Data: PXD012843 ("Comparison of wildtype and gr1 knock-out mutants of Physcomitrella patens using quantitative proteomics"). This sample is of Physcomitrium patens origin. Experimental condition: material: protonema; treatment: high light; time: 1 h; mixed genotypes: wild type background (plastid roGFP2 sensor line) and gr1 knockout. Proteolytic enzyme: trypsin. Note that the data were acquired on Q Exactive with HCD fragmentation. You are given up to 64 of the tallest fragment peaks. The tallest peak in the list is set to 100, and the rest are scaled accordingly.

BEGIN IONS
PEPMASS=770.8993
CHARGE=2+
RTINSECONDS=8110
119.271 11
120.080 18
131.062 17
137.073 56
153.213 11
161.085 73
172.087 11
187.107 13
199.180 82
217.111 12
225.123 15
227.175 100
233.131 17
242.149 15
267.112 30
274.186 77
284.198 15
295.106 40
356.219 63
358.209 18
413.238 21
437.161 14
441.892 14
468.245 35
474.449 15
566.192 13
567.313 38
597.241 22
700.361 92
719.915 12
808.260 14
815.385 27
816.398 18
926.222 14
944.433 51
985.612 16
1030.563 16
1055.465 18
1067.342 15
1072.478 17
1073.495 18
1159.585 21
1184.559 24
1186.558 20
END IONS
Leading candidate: LLELQEDPDVDVR
Probability correct: 0.99
Other contenders: none
Modifications: none | Formula: C66H109N17O25 | Calculated mass: 1539.7781 Da | Mass error: +3.9 ppm | Backbone bonds with an ion: 7 of 12 | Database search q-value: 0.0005 | Neutral mass: 1539.784 Da | Specificity: one end was not made by the enzyme | Order taken from the database: P8-D11, V12-R13
Interpreted peaks: y2 = 274.186 | y6 = 700.361 | y7 = 815.385 | y8 = 944.433 | y9 = 1072.478 | b2 = 227.175 | b3 = 356.219 | y9-NH3 = 1055.465 | a2 = 199.180 | internal LQ = 242.149